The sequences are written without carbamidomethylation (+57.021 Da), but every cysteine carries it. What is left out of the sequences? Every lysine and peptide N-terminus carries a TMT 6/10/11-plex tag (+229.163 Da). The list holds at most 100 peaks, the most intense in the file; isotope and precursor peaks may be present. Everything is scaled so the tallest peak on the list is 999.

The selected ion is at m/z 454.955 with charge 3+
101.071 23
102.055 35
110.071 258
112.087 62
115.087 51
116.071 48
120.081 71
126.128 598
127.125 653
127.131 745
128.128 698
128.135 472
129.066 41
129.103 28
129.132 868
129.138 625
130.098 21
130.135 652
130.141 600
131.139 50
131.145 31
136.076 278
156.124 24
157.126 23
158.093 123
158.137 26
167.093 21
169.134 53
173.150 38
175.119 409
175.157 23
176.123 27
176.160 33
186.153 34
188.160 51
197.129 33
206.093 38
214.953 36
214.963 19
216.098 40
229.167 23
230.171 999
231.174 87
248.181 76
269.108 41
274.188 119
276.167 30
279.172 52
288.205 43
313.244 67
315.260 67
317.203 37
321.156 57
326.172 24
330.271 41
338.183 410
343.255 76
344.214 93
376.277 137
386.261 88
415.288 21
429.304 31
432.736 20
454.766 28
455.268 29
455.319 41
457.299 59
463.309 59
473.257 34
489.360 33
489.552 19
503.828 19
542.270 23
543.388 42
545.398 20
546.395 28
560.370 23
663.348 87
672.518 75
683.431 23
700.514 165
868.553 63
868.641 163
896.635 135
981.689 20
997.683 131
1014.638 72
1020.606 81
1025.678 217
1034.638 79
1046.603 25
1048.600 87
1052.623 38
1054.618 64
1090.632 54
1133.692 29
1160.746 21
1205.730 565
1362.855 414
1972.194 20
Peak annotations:
m/z 175.119: y1 +R
m/z 338.183: y2 +Y
m/z 663.348: y5 +PVE
m/z 1020.606: y6 +K
m/z 343.255: b1 +I
m/z 700.514: b2 +K
m/z 896.635: b4 +PV
m/z 1025.678: b5 +E
m/z 158.093: y1-NH3
m/z 321.156: y2-NH3
m/z 315.260: a1
m/z 672.518: a2
m/z 868.641: a4
m/z 997.683: a5
m/z 1362.855: prec
m/z 326.172: int(PVE)
m/z 683.431: int(KPVE)
m/z 102.055: E immonium
m/z 112.087: R-NH3 immonium
m/z 136.076: Y immonium
m/z 230.171: tag ion
m/z 126.128: tag reporter
m/z 127.125: tag reporter
m/z 127.131: tag reporter
m/z 128.128: tag reporter
m/z 128.135: tag reporter
m/z 129.132: tag reporter
m/z 129.138: tag reporter
m/z 130.135: tag reporter
m/z 130.141: tag reporter
m/z 131.139: tag reporter
m/z 131.145: tag reporter
m/z 176.123: y1 isotope
m/z 231.174: tag ion isotope
Ranked matches:
- IKPVEYR (0.99)
PTMs: only the fixed ones
Molecular formula: C58[13C]8H109N13[15N]2O15
Theoretical neutral mass: 1361.8437 Da
Matched intensity: 74%
Bond coverage: 5 of 6
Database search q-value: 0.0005
Precursor neutral mass: 1361.843 Da

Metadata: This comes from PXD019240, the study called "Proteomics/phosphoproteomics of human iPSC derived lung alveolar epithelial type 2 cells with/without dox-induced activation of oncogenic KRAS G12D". The biological material was derived from Homo sapiens. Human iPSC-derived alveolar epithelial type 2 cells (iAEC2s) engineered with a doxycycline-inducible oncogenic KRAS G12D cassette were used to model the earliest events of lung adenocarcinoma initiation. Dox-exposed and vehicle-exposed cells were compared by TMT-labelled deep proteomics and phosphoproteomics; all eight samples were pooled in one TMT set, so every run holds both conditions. Experimental condition: strain: iPSC line with NKX2-1 GFP and SFTPC tdTomato reporters; material: iPSC-derived alveolar epithelial type 2 cells; genotype: doxycycline-inducible KRAS G12D in AAVS1; extract: whole proteome; tmt mix: doxycycline vs vehicle. Proteolysis: trypsin. Tandem mass spectra were obtained on Q Exactive HF-X. Peaks come from MaxQuant's processed lists, in which most multiply charged fragments are given as 1+.